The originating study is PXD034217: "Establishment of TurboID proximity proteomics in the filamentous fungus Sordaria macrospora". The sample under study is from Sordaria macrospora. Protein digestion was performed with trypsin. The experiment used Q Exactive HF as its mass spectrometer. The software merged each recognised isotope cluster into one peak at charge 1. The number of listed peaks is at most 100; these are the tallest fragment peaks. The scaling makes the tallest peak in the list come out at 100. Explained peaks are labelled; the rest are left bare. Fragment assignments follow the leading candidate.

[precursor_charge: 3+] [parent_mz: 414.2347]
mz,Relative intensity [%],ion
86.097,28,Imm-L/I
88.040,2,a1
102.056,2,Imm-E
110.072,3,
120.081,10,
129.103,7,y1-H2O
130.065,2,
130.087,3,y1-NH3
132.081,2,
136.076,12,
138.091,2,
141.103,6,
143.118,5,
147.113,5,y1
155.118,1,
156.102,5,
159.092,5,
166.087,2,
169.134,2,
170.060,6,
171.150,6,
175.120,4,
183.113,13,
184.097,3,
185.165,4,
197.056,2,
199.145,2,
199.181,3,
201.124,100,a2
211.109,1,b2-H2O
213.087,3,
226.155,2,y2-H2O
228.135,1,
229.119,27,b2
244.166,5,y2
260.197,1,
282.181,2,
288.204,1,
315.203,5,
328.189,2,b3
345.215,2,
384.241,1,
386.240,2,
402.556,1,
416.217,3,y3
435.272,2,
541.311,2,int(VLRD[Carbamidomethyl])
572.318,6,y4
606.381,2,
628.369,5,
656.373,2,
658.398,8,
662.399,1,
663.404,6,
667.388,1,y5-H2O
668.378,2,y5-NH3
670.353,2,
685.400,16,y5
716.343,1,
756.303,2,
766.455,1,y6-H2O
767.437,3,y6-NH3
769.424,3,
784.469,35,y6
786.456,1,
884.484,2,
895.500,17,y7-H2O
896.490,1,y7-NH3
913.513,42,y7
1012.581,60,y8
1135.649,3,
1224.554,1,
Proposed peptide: DLVEVLRD[Carbamidomethyl]PK
Probability correct: 90%
Lower-ranked matches: none
PTMs: carbamidomethylation on D8; Precursor mass error: -0.0 ppm; Explained intensity: 70%; Backbone bonds with an ion: 8 of 9; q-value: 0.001; Species: Sordaria macrospora; Measured neutral mass: 1239.682 Da; Residues whose order the peaks leave open: D1-L2